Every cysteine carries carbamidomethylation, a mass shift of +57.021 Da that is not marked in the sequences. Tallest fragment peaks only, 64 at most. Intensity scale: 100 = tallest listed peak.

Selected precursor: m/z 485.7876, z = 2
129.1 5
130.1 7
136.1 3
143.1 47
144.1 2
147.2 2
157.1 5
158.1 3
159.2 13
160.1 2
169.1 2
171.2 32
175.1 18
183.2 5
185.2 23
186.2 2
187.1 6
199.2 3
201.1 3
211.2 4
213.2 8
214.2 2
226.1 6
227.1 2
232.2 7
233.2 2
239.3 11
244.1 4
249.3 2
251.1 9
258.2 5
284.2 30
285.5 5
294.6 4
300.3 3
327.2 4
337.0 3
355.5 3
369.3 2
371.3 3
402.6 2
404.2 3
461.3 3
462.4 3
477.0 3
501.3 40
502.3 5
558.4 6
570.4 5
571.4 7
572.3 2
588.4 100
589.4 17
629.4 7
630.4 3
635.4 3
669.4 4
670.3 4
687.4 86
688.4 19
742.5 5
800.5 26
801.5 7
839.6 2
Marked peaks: y1+ = 175.1; y3+ = 404.2; y4+ = 501.3; y4++ = 251.1; y5+ = 588.4; y6+ = 687.4; y7+ = 800.5; b2+ = 171.2; b3+ = 284.2; y1-H2O+ = 157.1; y2-H2O+ = 258.2; y5-H2O+ = 570.4; y5-NH3+ = 571.4; y6-H2O+ = 669.4; a2+ = 143.1; y4+ isotope = 502.3; y5-NH3+ isotope = 572.3; y5+ isotope = 589.4; y6+ isotope = 688.4; y7+ isotope = 801.5
Possible peptides:
* GLLVSPQTR	0.99
PTMs: none
Chemical formula: C42H75N13O13
Explained intensity: 70%
Cleavages seen: 6 of 8
Precursor neutral mass: 969.561 Da
Stretches of unproven order: G1-L2, Q7-T8

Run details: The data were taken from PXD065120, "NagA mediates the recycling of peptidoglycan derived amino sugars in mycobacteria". Species of origin: Mycolicibacterium smegmatis. Sample conditions: material: whole cells; medium: Middlebrook 7H9; time: mid-exponential phase (OD600 0.8); genotype: wild type. The peptides result from digestion with trypsin. The peptides were measured on Orbitrap Fusion. MS2 resolution: low (0.5 m/z tolerance).